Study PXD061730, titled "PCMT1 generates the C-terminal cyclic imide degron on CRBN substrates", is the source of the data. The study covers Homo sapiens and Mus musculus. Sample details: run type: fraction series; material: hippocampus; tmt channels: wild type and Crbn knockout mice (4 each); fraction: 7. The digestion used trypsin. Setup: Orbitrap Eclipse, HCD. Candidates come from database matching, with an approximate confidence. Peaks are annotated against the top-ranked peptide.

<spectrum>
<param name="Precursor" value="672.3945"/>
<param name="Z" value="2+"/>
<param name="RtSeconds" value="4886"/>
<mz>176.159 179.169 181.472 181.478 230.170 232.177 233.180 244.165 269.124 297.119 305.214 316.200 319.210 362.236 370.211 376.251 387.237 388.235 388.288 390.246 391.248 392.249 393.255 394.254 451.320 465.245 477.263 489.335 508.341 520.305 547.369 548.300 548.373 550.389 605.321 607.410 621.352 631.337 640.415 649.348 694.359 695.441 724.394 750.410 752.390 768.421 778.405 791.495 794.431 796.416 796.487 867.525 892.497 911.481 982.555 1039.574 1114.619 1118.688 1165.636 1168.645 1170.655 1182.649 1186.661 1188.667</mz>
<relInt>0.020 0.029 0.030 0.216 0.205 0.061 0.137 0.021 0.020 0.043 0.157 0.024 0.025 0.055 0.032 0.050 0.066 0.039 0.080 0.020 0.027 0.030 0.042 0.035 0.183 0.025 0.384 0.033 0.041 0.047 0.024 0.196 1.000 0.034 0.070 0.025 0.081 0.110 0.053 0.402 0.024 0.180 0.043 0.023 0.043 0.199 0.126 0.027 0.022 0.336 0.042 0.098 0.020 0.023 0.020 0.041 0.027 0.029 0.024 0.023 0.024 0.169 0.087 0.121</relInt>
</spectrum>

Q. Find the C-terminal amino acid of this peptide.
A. K (lysine).

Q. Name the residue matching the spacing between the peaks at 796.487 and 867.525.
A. Observed difference: 71.038. Matching residue: alanine (A). Residue mass: 71.037.

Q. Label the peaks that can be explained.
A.
  451.320 y1
  548.373 y2
  695.441 y3
  796.487 y4
  867.525 y5
  982.555 y6
  362.236 b1
  477.263 b2
  548.300 b3
  649.348 b4
  796.416 b5
  631.337 b4-H2O
  778.405 b5-H2O
  520.305 a3
  621.352 a4
  768.421 a5
  305.214 intact tag

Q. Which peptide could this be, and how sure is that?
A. [TMTpro]-GDATFPK[TMTpro] (99%)

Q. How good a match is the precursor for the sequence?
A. +0.2 ppm, based on a calculated m/z of 672.3944.

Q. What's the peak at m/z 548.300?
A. Peak m/z 548.300 -> b3: the first 3 residues (GDA), charge 1+.

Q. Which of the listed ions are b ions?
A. b1, b2, b3, b4 and b5.

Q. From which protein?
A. Neurotrimin (NTM, Q9P121, Homo sapiens), residues 34 to 40 (not unique: other genes encoding it, 3).